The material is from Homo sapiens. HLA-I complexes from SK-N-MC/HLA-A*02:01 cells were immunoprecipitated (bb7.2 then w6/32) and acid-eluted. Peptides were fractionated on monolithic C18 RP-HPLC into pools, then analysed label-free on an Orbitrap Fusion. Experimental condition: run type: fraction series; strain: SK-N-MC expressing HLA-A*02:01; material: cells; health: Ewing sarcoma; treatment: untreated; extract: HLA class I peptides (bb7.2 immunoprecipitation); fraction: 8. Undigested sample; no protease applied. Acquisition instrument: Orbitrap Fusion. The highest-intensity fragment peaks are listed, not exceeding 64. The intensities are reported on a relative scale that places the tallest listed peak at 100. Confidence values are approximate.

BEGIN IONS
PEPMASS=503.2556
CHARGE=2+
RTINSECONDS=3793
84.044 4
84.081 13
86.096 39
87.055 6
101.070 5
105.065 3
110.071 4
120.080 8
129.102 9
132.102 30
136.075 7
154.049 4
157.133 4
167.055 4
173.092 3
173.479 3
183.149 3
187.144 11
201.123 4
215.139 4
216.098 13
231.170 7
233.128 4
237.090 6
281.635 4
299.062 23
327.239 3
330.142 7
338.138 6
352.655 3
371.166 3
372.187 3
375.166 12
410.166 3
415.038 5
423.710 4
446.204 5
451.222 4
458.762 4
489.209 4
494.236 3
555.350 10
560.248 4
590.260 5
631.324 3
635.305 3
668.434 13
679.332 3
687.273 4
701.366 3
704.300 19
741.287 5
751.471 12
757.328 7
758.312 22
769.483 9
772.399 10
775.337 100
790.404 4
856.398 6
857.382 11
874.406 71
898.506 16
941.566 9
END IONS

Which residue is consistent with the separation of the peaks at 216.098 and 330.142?
Difference 114.044, in line with asparagine (N) (residue mass 114.043).

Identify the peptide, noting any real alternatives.
SQNPYNAVI (almost certain)

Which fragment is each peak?
775.337 [b7], 874.406 [b8], 86.096 [L/I immonium], 132.102 [y1], 758.312 [b7-NH3], 704.300 [b6], 216.098 [b2], 375.166 [int NPY], 857.382 [b8-NH3], 757.328 [b7-H2O], 231.170 [y2], 330.142 [b3], 136.075 [Y immonium], 856.398 [b8-H2O], 87.055 [N immonium], 446.204 [int PYNA], 590.260 [b5], 101.070 [Q immonium], 790.404 [y7], 687.273 [b6-NH3], 84.044 [Q-NH3 immonium], 489.209 [int NPYN], 410.166 [b4-NH3]

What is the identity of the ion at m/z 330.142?
The signal at m/z 330.142 corresponds to b3, namely the first 3 residues (SQN), charge 1+.

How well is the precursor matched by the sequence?
Error in ppm: +3.9 (calculated m/z 503.2536).

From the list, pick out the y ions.
y1, y2 and y7.

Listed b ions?
b2, b3, b5, b6, b7 and b8.